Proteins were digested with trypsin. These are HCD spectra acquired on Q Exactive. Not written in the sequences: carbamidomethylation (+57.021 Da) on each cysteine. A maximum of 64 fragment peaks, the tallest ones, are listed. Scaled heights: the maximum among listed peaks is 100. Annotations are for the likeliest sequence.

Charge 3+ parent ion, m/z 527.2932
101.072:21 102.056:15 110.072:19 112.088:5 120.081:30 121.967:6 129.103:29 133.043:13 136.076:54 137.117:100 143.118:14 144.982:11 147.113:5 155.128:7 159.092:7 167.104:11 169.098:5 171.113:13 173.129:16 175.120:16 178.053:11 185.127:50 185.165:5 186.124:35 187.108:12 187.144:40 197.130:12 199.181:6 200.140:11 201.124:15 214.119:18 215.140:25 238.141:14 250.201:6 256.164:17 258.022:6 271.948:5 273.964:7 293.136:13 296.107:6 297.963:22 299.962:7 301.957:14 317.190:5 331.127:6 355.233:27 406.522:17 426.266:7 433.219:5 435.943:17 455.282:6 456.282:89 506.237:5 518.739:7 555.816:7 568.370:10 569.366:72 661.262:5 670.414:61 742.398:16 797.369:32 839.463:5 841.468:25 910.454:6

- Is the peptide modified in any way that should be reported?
  Yes. Modification list: a heavy SILAC label on K2 and a heavy SILAC label on R14.

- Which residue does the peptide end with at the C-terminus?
  Arginine (R).

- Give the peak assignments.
  y1 +R[Label:13C(6)15N(4)] at 185.127; y2 +A at 256.164; y3 +V at 355.233; y4 +T at 456.282; y5 +L at 569.366; y6 +T at 670.414; b2 +IK[Label:13C(6)15N(2)] at 250.201; b7 at 797.369; b8 +L at 910.454; TDN internal at 331.127; Imm-C(cam) at 133.043

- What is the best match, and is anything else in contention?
  IK[Label:13C(6)15N(2)]GCTDNLTLTVAR[Label:13C(6)15N(4)]
Match confidence: 99%
Not ruled out: none in contention